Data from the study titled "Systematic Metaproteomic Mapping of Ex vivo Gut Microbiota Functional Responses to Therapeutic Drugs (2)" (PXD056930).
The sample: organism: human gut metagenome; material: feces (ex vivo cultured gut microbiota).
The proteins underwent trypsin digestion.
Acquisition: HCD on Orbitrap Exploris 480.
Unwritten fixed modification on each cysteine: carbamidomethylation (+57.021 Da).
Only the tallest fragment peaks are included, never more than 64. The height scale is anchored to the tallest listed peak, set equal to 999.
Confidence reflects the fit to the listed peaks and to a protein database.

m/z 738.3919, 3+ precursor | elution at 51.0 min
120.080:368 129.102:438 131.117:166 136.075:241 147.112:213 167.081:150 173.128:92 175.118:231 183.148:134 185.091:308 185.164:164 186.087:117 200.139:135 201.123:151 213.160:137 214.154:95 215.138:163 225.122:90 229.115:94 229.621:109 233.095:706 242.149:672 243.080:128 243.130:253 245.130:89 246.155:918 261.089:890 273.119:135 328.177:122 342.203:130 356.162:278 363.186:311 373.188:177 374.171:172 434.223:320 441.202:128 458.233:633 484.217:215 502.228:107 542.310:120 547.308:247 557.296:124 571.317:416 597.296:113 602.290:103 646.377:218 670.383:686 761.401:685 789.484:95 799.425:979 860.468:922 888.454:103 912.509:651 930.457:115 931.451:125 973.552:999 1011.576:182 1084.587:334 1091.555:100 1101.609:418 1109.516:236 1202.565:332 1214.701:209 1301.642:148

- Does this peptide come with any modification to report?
  No, nothing to report.

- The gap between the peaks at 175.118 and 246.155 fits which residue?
  The separation is 71.037, consistent with alanine (A) at residue mass 71.037.

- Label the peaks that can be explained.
  m/z 175.118: y1
m/z 200.139: b2
m/z 229.621: y4 2+
m/z 246.155: y2
m/z 273.119: int. SGQ
m/z 342.203: int. DLI
m/z 441.202: y4-NH3
m/z 458.233: y4
m/z 557.296: b5
m/z 571.317: y5
m/z 670.383: b6
m/z 799.425: b7
m/z 912.509: y8
m/z 930.457: b8
m/z 1011.576: y9
m/z 1202.565: b11
m/z 1301.642: b12

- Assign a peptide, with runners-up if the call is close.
  AKEDLIEMSGQVLEVLPDAR, 0.99
Probably mixed in: EMLQLVDVLASEK (2+), giving y1 147.112, b2 261.089, y3 363.186, b3 374.171, y4 434.223, b4 502.228, y5 547.308, y6 646.377, y7 761.401, y8 860.468, y9 973.552, y10 1101.609, y11 1214.701